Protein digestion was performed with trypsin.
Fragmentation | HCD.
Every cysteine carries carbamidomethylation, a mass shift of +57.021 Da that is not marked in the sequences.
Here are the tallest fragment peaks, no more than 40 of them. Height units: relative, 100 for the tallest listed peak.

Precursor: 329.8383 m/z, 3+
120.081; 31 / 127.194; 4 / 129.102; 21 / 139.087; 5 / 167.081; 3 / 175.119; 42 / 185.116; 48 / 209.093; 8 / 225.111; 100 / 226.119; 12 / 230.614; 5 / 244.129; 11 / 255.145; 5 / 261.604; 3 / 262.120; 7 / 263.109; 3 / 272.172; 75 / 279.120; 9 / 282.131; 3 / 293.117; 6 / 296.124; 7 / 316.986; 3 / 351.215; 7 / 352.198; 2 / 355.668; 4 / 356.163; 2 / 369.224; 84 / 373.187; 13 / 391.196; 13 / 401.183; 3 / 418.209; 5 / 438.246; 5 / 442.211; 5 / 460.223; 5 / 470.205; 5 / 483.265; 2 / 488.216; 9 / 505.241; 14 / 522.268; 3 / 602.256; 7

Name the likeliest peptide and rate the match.
DKFNNPPR - confident

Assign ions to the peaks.
y3 at 369.224, y2 at 272.172, y3++ at 185.116, y1 at 175.119, immonium F at 120.081, b4 at 505.241, b3 at 391.196, b3-H2O at 373.187, b2-H2O at 226.119, b2 at 244.129, b4-NH3 at 488.216, y3-H2O at 351.215, FN internal at 262.120, b5-NH3 at 602.256, y2-NH3 at 255.145, y4 at 483.265, y3-NH3 at 352.198